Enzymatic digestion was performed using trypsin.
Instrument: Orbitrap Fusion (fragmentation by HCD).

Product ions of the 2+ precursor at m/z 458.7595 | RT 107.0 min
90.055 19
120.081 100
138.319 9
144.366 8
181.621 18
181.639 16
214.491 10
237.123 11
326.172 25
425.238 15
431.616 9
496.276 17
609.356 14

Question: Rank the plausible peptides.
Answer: APLDVIAFA, probability 0.99

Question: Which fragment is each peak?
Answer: 90.055 [y1]; 120.081 [imm F]; 237.123 [y2]; 326.172 [PLD internal]; 425.238 [PLDV internal]; 496.276 [b5]; 609.356 [b6]